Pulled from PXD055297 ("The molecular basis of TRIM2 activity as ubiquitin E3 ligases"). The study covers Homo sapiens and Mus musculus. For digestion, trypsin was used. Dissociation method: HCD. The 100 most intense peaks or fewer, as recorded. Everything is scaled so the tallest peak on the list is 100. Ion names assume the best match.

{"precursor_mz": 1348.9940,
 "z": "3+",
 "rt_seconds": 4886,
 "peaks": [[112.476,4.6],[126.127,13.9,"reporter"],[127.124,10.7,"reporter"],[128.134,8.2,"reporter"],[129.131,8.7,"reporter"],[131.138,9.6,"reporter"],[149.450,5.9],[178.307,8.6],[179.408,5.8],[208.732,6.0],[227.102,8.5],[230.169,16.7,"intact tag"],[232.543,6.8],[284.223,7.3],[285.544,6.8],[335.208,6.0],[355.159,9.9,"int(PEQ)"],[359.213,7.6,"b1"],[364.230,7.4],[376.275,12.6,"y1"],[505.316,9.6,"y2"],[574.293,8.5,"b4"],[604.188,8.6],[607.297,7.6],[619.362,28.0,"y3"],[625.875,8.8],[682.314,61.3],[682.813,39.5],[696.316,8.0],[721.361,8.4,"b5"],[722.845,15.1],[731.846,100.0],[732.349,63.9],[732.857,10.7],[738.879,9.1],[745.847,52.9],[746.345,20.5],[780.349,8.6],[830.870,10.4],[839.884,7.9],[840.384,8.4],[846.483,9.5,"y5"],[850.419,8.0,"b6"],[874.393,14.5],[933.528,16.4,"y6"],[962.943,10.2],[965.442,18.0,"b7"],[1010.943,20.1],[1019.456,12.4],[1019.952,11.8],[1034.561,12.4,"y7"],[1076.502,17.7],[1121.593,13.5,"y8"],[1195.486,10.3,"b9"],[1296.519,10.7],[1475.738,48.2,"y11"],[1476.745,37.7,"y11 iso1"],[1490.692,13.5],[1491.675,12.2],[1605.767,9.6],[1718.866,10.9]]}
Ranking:
#1 (+229.16)-EGSAFEDDDM(+15.99)LVSTSASNLLLEPEQSTSNLNEK(+229.16) (highly likely)
Modifications: a TMT 6/10/11-plex tag on the N-terminus, oxidation on M10 and a TMT 6/10/11-plex tag on K33 | Calculated mass: 4043.9411 Da | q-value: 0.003 | Source protein: Double-strand-break repair protein rad21 homolog (Rad21, Q61550) | Taxon: Mus musculus | Neutral mass: 4043.960 Da | Order not shown by the fragments: G2-A4, M10-E22, P23-Q25, N29-L30